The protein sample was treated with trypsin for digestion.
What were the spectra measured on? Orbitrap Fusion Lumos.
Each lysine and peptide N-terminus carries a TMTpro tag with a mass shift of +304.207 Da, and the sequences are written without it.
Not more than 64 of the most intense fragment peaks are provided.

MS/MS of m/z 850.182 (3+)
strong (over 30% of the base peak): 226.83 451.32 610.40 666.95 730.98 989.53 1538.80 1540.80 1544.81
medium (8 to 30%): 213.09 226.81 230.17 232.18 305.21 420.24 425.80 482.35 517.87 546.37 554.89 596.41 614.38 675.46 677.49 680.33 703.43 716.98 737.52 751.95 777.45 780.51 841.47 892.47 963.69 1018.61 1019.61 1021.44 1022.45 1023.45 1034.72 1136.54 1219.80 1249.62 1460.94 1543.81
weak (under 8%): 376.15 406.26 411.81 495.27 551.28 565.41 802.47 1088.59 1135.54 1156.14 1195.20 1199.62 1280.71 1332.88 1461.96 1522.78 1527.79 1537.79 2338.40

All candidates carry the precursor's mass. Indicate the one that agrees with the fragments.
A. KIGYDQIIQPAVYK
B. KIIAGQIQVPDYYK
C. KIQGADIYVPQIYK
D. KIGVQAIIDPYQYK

Option: B; peptide: KIIAGQIQVPDYYK. Series b and y, matched ions: 4 for A, 21 for B, 4 for C and 4 for D.

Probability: 0.99
Fragment ions:
213.09 → internal PD
305.21 → intact tag
376.15 → internal PDY
425.80 → b2++
451.32 → y1
482.35 → b3++
495.27 → y5++
517.87 → b4++
546.37 → b5++
610.40 → b6++
614.38 → y2
666.95 → b7++
730.98 → b8++
737.52 → b1
777.45 → y3
780.51 → b9++
841.47 → y12-NH3++
892.47 → y4
963.69 → b3
989.53 → y5
1034.72 → b4
1088.59 → y6
1199.62 → y7-NH3
1219.80 → b6
1332.88 → b7
1460.94 → b8
Probably co-isolated: DMEPEDLLK (2+, m/z 849.47): b2 551.28, y3 677.49, b3 680.33, y6 1018.61, b6 1021.44